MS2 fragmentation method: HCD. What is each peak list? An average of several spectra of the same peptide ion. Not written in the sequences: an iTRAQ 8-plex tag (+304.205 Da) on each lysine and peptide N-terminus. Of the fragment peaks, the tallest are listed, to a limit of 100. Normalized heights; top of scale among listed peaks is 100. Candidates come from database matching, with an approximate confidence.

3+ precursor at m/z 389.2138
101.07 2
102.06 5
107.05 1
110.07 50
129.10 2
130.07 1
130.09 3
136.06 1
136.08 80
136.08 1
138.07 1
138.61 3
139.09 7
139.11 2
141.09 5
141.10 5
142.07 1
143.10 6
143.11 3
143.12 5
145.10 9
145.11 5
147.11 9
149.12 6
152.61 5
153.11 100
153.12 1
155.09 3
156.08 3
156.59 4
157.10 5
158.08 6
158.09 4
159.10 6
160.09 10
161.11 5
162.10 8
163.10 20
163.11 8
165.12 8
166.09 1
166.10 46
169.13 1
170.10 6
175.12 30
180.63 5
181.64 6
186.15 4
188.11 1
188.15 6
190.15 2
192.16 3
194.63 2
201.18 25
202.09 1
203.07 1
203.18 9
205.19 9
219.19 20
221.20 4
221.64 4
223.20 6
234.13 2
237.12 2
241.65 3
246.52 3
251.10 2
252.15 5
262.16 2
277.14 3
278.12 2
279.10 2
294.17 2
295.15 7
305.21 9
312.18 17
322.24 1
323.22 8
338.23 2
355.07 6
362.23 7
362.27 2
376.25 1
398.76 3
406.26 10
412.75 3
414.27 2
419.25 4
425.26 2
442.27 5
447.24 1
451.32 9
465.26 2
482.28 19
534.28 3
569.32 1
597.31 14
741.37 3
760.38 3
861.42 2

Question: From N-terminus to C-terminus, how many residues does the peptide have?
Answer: The peptide is 7 residues long.

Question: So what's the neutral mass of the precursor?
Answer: It comes to 1164.620 Da, via (m/z − 1.00728) × 3.

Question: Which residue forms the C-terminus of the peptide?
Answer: Arginine (R).

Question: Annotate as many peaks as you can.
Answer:
110.07: H immonium
136.08: Y immonium
156.59: y2^2+
158.09: y1-NH3
175.12: y1
241.65: y4^2+
294.17: y2-H2O
295.15: y2-NH3
305.21: cleaved tag
312.18: y2
406.26: b1
425.26: y3
465.26: y4-NH3
482.28: y4
569.32: b2
597.31: y5
741.37: b4
760.38: y6

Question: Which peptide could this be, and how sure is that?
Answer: TYDGIHR
Match probability: 0.99
Could also be: -

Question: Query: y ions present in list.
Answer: y1, y2, y3, y4, y5 and y6.

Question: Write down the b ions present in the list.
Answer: b1, b2 and b4.

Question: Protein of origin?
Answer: Peroxiredoxin Bcp (bcp, P0AE52), residues 115 to 121.

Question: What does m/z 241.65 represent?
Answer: m/z 241.65, ion y4^2+, the last 4 residues (GIHR), charge 2+.